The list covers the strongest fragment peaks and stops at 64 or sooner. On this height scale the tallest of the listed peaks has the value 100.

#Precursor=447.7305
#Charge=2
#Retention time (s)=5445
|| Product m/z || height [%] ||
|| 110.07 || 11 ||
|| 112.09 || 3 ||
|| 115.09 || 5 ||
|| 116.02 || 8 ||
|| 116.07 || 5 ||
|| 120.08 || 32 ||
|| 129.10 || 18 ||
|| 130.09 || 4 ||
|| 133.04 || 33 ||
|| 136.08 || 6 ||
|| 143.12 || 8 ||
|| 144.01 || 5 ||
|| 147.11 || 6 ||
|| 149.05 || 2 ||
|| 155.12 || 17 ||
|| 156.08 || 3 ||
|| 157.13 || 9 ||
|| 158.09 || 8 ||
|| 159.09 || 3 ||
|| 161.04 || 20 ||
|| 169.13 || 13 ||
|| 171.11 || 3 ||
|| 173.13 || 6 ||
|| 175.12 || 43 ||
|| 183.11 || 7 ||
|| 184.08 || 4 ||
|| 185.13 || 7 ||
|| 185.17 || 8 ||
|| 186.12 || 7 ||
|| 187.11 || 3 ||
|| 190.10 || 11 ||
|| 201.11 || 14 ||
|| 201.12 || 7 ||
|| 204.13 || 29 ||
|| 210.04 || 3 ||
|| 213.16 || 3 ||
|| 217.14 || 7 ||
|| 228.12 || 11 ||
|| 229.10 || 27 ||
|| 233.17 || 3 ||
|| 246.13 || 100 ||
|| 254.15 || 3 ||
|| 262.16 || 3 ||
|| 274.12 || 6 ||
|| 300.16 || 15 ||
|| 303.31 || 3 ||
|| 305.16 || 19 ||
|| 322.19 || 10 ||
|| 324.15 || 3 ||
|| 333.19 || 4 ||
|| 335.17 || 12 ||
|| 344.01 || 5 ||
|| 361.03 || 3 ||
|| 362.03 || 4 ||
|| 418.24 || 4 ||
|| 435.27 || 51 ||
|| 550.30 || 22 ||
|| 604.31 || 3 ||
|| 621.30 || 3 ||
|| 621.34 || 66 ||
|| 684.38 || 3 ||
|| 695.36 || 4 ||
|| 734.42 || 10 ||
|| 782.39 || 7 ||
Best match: C(cam)LADIFR
Posterior probability: 65%
Other candidates: IC(cam)ADLFR - 30%
More than one sequence is compatible with the scan.
Observed mass: 893.446 Da
Peaks accounted for (first sequence): 175.12 [y_1] | 322.19 [y_2] | 435.27 [y_3] | 550.30 [y_4] | 621.34 [y_5] | 734.42 [y_6] | 274.12 [b_2] | 158.09 [y_1-NH3] | 305.16 [y_2-NH3] | 418.24 [y_3-NH3] | 604.31 [y_5-NH3] | 133.04 [a_1] | 246.13 [a_2] | 157.13 [internal LA-CO] | 185.13 [internal LA] | 300.16 [internal LAD] | 112.09 [imm(R-NH3)] | 120.08 [imm(F)]

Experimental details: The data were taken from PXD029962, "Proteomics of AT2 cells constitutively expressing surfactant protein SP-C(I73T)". Species: Mus musculus. Sample conditions: strain: C57BL/6J; material: isolated lung alveolar type 2 cells; genotype: Sftpc I73T knock-in with Emc3 deletion in AT2 cells (I73T/CreERT;Emc3 flox/flox). Proteolytic enzyme: trypsin. Mass spectrometer Q Exactive HF, fragmentation HCD.